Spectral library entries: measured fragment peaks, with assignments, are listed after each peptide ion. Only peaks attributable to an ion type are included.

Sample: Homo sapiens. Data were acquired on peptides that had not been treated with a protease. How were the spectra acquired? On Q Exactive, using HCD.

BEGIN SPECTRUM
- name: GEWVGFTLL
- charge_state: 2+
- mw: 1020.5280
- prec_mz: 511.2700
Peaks
productMz:72.081, ab:12.9, assignment:imm V;
productMz:74.061, ab:3.4, assignment:imm T;
productMz:86.097, ab:100.0, assignment:imm L/I;
productMz:102.055, ab:3.7, assignment:imm E;
productMz:120.081, ab:15.1, assignment:imm F;
productMz:132.102, ab:40.7, assignment:y1;
productMz:159.077, ab:7.2, assignment:a2;
productMz:159.092, ab:22.2, assignment:imm W;
productMz:187.072, ab:8.7, assignment:b2;
productMz:187.144, ab:10.1, assignment:TL-CO internal;
productMz:215.139, ab:12.0, assignment:TL internal;
productMz:245.186, ab:12.2, assignment:y2;
productMz:288.135, ab:5.4, assignment:GFT-H2O internal;
productMz:306.145, ab:5.1, assignment:GFT internal;
productMz:373.151, ab:11.9, assignment:b3;
productMz:472.220, ab:3.0, assignment:b4;
productMz:759.349, ab:3.0, assignment:b7-H2O
END SPECTRUM
Conf.: confident

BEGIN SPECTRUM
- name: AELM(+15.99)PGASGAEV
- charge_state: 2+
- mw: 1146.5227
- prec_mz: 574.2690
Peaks
productMz:84.045, ab:22.8, assignment:imm E-H2O;
productMz:86.097, ab:100.0, assignment:imm L/I;
productMz:102.055, ab:50.3, assignment:imm E;
productMz:118.086, ab:70.8, assignment:y1;
productMz:173.092, ab:12.9, assignment:a2;
productMz:201.087, ab:56.5, assignment:b2;
productMz:215.139, ab:13.9, assignment:EL-CO internal;
productMz:229.118, ab:74.0, assignment:y2-H2O;
productMz:243.133, ab:11.7, assignment:EL internal;
productMz:247.129, ab:14.7, assignment:y2;
productMz:314.171, ab:69.0, assignment:b3;
productMz:345.140, ab:16.5, assignment:SGAE internal;
productMz:441.210, ab:24.5, assignment:PGASGA internal;
productMz:443.196, ab:16.0, assignment:b4-H2O;
productMz:461.206, ab:45.5, assignment:b4;
productMz:669.318, ab:12.1, assignment:y8-H2O;
productMz:686.317, ab:14.2, assignment:b7;
productMz:687.329, ab:90.7, assignment:y8;
productMz:830.371, ab:19.4, assignment:b9;
productMz:901.404, ab:18.4, assignment:b10
END SPECTRUM
Conf.: confident

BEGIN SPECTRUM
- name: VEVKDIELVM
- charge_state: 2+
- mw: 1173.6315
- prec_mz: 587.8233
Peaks
productMz:84.081, ab:11.9, assignment:imm K-NH3;
productMz:86.097, ab:100.0, assignment:imm L/I;
productMz:102.055, ab:8.2, assignment:imm E;
productMz:104.053, ab:17.9, assignment:imm M;
productMz:150.058, ab:61.7, assignment:y1;
productMz:201.124, ab:13.6, assignment:a2;
productMz:213.160, ab:5.6, assignment:LV internal;
productMz:229.118, ab:21.9, assignment:b2;
productMz:243.134, ab:6.6, assignment:IE internal;
productMz:249.127, ab:28.5, assignment:y2;
productMz:471.246, ab:6.5, assignment:DIEL internal;
productMz:571.310, ab:6.9, assignment:b5;
productMz:684.393, ab:9.4, assignment:b6;
productMz:795.423, ab:5.2, assignment:b7-H2O;
productMz:813.435, ab:41.0, assignment:b7;
productMz:908.505, ab:6.4, assignment:b8-H2O;
productMz:926.519, ab:58.2, assignment:b8;
productMz:1025.590, ab:7.6, assignment:b9
END SPECTRUM
Conf.: confident

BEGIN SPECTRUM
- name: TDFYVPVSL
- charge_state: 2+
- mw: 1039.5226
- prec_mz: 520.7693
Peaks
productMz:72.082, ab:42.7, assignment:imm V;
productMz:74.061, ab:8.8, assignment:a1;
productMz:86.097, ab:78.5, assignment:imm L/I;
productMz:120.081, ab:43.0, assignment:imm F;
productMz:132.102, ab:65.0, assignment:y1;
productMz:136.076, ab:13.1, assignment:imm Y;
productMz:169.134, ab:27.1, assignment:VP-CO internal;
productMz:189.087, ab:8.0, assignment:a2;
productMz:197.129, ab:32.6, assignment:VP internal;
productMz:201.124, ab:13.2, assignment:y2-H2O;
productMz:217.082, ab:17.0, assignment:b2;
productMz:219.134, ab:100.0, assignment:y2;
productMz:283.144, ab:7.9, assignment:FY-CO internal;
productMz:284.160, ab:12.8, assignment:PVS internal;
productMz:311.139, ab:13.7, assignment:FY internal;
productMz:364.150, ab:36.0, assignment:b3;
productMz:397.243, ab:7.1, assignment:y4-H2O;
productMz:415.255, ab:35.6, assignment:y4;
productMz:426.167, ab:7.2, assignment:DFY internal;
productMz:499.220, ab:13.7, assignment:a4;
productMz:527.214, ab:24.0, assignment:b4;
productMz:598.287, ab:10.1, assignment:a5;
productMz:626.283, ab:23.9, assignment:b5;
productMz:723.333, ab:12.2, assignment:b6
END SPECTRUM
Conf.: confident